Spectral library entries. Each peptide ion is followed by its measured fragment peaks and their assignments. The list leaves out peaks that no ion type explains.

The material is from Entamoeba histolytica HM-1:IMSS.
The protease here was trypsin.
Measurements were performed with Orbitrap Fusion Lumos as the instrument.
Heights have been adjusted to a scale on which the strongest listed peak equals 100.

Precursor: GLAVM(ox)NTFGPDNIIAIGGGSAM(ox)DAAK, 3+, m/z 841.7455
185.1286	7	internal LA
218.1497	4	y2+
242.1500	25	b3+
270.1085	4	internal GPD
289.1871	6	y3+
313.2233	6	a4+
327.1299	9	internal PDN
341.2180	11	b4+
384.1516	10	internal GPDN
404.2144	6	y4+
440.2141	4	internal PDNI
487.2513	4	y5-CH4SO+
488.2545	8	b5+
497.2370	13	y11++
551.2495	7	y5+
558.2881	4	y6-CH4SO+
622.2868	5	y6+
645.3159	6	y7-CH4SO+
686.3202	4	b7-NH3+
702.3399	7	y8-CH4SO+
703.3449	7	b7+
709.3178	8	y7+
759.3618	17	y9-CH4SO+
766.3375	13	y8+
816.3834	47	y10-CH4SO+
823.3593	37	y9+
832.3998	5	b8-H2O+
833.3892	8	b8-NH3+
850.4131	11	b8+
862.3714	4	y10-H2O+
880.3816	100	y10+
889.4232	3	b9-H2O+
890.4048	5	b9-NH3+
907.4319	5	b9+
929.4689	16	y11-CH4SO+
993.4658	26	y11+
1000.5050	18	y12-CH4SO+
1064.5038	36	y12+
1113.5869	6	y13-CH4SO+
1119.5134	8	b11+
1177.5868	12	y13+
1215.5488	4	b12-H2O+
1216.5311	9	b12-NH3+
1233.5566	26	b12+
1328.6229	4	b13-H2O+
1329.6210	11	b13-NH3+
1346.6393	26	b13+
1530.7567	4	b15+
Certainty: very strong, 99%

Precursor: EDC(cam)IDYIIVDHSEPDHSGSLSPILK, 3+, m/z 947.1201
227.0665	22	b2-H2O+
260.1970	38	y2+
387.0971	100	b3-H2O+
389.1491	39	internal DC(cam)I
392.1814	22	internal IDY
405.1073	92	b3+
470.3340	58	y4+
500.1811	20	b4-H2O+
557.3654	21	y5+
615.2081	52	b5-H2O+
625.8412	17	y12++
633.2191	20	b5+
796.2797	18	b6+
802.4069	44	y15++
814.5031	20	y8+
859.9197	34	y16++
901.5385	30	y9+
909.4583	46	y17++
941.4539	25	precursor-NH3+++
957.4864	17	y18-NH3++
965.9975	86	y18++
1022.5425	46	y19++
1038.5985	24	y10+
1104.0736	36	y20++
1153.0779	19	y21-NH3++
1161.5856	69	y21++
1218.1288	20	y22++
1250.6733	57	y12+
1466.7513	27	y14+
Certainty: very strong, 99%

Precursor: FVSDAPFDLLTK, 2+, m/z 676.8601
147.1127	13	y1+
159.1127	2	internal VS-CO
187.1077	4	internal VS
187.1442	3	internal LT-CO
197.1288	2	internal LT-H2O
201.1237	5	internal DL-CO
203.0663	8	internal SD
215.1391	4	internal LT
217.1339	3	internal PF-CO
219.1493	100	a2+
227.1753	2	internal LL
229.1182	3	internal DL
245.1286	2	internal PF
247.1442	22	b2+
248.1609	6	y2+
274.1035	7	internal SDA
302.1347	3	internal VSD
334.1759	2	b3+
360.1555	17	internal PFD
361.2453	7	y3+
417.2436	6	y7++
431.1927	5	b4-H2O+
449.2046	2	b4+
473.2402	10	internal PFDL
474.3293	8	y4+
586.3257	6	internal PFDLL
589.3557	5	y5+
687.3710	2	internal PFDLLT
736.4257	3	y6+
833.4761	29	y7+
904.5159	15	y8+
1019.5422	6	y9+
1088.5614	3	y10-H2O+
1106.5724	40	y10+
1205.6439	3	y11+
Certainty: very strong, 99%

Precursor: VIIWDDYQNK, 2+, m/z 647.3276
136.0757	23	imm(Y)
147.1127	9	y1+
159.0916	13	imm(W)
185.1648	100	a2+
199.1805	11	internal II-CO
213.1599	72	b2+
227.1754	5	internal II
243.1089	5	internal QN
261.1560	13	y2+
272.1757	9	internal IW-CO
292.1295	5	internal YQ
300.1710	9	internal IW
326.2433	5	b3+
371.2039	6	y3-H2O+
372.1874	8	y3-NH3+
389.2139	8	y3+
417.1406	6	internal WDD
476.1966	5	y7-NH3++
530.2258	4	internal IWDD
552.2773	18	y4+
580.2040	4	internal WDDY
667.3038	19	y5+
782.3308	39	y6+
951.3835	6	y7-NH3+
968.4095	65	y7+
1064.4637	4	y8-NH3+
1081.4945	38	y8+
Certainty: very strong, 99%

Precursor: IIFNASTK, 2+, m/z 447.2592
120.0807	33	imm(F)
129.1021	35	y1-H2O+
130.0861	15	y1-NH3+
147.1128	28	y1+
199.1805	89	a2+
227.1754	15	b2+
230.1494	5	y2-H2O+
248.1605	17	y2+
262.1185	15	internal FN
333.1557	12	internal FNA
335.1925	17	y3+
406.2299	14	y4+
520.2731	16	y5+
649.3286	6	y6-H2O+
650.3174	4	y6-NH3+
667.3400	100	y6+
780.4243	26	y7+
Certainty: very strong, 99%